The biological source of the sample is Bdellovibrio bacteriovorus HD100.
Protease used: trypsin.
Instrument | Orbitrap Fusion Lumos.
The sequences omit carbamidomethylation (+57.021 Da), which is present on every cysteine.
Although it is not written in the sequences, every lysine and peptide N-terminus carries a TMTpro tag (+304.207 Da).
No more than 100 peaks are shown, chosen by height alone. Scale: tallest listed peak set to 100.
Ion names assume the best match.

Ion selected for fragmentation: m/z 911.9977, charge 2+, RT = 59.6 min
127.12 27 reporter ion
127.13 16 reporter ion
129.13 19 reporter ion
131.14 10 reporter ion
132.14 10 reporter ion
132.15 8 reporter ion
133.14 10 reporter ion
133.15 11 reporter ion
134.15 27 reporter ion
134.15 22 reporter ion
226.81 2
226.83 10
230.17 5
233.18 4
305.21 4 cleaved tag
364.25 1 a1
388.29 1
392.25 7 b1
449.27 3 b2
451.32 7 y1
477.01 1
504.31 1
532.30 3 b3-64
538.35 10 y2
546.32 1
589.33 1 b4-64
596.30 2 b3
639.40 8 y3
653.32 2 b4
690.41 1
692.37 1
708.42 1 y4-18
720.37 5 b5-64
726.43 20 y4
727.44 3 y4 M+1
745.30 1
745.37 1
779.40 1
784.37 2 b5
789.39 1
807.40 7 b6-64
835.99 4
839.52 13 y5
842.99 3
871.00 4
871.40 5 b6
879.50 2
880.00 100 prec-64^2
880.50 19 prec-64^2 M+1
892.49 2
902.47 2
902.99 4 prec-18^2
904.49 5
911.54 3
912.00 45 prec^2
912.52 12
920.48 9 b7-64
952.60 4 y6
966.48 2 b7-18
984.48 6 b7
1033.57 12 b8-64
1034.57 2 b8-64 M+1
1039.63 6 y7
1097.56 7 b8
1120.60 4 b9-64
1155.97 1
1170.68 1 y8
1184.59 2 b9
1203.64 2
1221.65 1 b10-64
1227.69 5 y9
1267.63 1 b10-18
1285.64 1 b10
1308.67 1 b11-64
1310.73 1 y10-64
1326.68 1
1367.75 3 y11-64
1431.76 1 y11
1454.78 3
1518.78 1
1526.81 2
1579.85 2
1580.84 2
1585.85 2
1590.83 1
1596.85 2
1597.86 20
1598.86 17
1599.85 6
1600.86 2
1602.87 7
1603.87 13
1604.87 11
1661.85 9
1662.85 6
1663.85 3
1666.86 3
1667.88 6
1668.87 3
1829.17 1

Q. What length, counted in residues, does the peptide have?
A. 12 amino acid residues.

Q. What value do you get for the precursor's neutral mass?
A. Neutral mass = 2 × (m/z − 1.00728) = 1821.981 Da.

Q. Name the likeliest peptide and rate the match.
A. SGM(ox)GMSIISTSK (99%)

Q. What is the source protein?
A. Small ribosomal subunit protein uS8 (rpsH, Q6MJ26), residues 96 to 107.

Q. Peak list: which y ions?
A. y1, y2, y3, y4, y5, y6, y7, y8, y9 and y11.